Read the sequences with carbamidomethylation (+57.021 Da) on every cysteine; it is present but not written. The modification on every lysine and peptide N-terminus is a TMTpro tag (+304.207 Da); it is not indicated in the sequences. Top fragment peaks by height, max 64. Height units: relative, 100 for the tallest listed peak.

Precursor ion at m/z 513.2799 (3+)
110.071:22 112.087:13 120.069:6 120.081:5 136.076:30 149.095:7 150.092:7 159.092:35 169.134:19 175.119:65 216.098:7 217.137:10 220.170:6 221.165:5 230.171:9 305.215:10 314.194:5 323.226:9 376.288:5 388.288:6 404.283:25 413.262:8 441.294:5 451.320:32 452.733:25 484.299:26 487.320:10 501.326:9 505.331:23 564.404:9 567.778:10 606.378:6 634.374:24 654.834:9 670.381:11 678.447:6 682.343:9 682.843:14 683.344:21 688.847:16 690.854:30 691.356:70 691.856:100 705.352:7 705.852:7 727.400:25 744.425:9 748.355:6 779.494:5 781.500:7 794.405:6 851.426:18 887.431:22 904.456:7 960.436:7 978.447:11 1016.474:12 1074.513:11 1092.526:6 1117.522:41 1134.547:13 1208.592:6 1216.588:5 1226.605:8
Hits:
* VTECGWAVRR (99%)
PTMs: only the fixed ones | Formula: C60[13C]7H109N19[15N]2O18S | Mass error: +1.5 ppm | Explained intensity: 45% | Cleavages seen: 7 of 9 | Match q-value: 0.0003 | Protein match: Cyclin-G-associated kinase (Gak, Q99KY4) | Location: 467-476 | Species: Mus musculus | Neutral mass: 1536.818 Da | Order taken from the database: A7-R9
Assignments: R-NH3 immonium = 112.087; W immonium = 159.092; y1 = 175.119; tag ion = 305.215; y2-NH3 = 314.194; a1 = 376.288; b1 = 404.283; y3-NH3 = 413.262; y7(2+) = 452.733; y4-NH3 = 484.299; b2-H2O = 487.320; y4 = 501.326; b2 = 505.331; y9(2+) = 567.778; a3 = 606.378; b3 = 634.374; y5-NH3 = 670.381; y6-NH3 = 727.400; y6 = 744.425; b4 = 794.405; b5 = 851.426; y7-NH3 = 887.431; y7 = 904.456; y8-NH3 = 1016.474; y9-NH3 = 1117.522; y9 = 1134.547

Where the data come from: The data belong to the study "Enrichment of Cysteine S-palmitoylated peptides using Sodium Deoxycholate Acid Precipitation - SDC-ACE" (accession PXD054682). Species in the dataset: Acyrthosiphon pisum and Mus musculus. Recorded for this sample: material: tissue membrane protein fraction (pooled TMT mix of six tissues); tmt channels: kidney, heart, brain, liver, brown adipose tissue, white adipose tissue (2 replicates each), tissue mixture; extract: SDC-ACE enriched de-palmitoylated peptides; method: TMTpro labelling, high pH RP fractionation, Orbitrap Exploris 480, HCD; fraction: high pH fraction 05. The protein sample was treated with trypsin for digestion. The experiment used HCD for fragmentation.